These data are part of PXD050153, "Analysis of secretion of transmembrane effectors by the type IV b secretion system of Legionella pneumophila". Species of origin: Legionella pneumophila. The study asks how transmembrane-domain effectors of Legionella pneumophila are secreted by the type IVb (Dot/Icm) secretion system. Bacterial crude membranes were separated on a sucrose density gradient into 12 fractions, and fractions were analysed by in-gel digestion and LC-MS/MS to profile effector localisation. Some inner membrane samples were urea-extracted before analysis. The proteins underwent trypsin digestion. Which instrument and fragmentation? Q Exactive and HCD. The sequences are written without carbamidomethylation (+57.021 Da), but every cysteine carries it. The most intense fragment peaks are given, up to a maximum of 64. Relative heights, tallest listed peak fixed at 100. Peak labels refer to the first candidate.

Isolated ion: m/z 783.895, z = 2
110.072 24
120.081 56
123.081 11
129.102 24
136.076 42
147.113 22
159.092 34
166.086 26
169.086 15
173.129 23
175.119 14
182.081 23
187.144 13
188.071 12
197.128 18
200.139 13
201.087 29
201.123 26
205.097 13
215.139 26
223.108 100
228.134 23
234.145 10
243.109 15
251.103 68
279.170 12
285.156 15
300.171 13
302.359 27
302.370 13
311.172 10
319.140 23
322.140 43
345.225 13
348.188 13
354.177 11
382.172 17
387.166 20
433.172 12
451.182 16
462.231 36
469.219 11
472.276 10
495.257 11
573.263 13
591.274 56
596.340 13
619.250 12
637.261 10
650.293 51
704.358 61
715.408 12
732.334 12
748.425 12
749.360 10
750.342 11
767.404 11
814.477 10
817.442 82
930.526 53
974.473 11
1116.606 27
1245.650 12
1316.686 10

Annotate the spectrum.
| m/z | ion |
|---|---|
| 147.113 | y1 +K |
| 234.145 | y2 +S |
| 348.188 | y3 +N |
| 462.231 | y4 +N |
| 591.274 | y5 +E |
| 704.358 | y6 +I |
| 817.442 | y7 +L |
| 930.526 | y8 +L |
| 1116.606 | y9 +W |
| 1245.650 | y10 +E |
| 1316.686 | y11 +A |
| 251.103 | b2 +SY |
| 322.140 | b3 +A |
| 451.182 | b4 +E |
| 637.261 | b5 +W |
| 750.342 | b6 +L |
| 129.102 | y1-H2O |
| 573.263 | y5-H2O |
| 433.172 | b4-H2O |
| 619.250 | b5-H2O |
| 732.334 | b6-H2O |
| 223.108 | a2 |
| 201.087 | internal AE |
| 300.171 | internal WL |
| 387.166 | internal AEW |
| 136.076 | imm(Y) |
| 159.092 | imm(W) |

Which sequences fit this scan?
SYAEWLLIENNSK - 0.99

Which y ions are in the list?
y1, y2, y3, y4, y5, y6, y7, y8, y9, y10 and y11.

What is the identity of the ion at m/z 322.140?
You are looking at b3 at m/z 322.140, which corresponds to the first 3 residues (SYA), charge 1+.

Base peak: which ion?
m/z 223.108 represents a2, namely the first 2 residues (SY), charge 1+, minus CO.

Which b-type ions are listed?
b2, b3, b4, b5 and b6.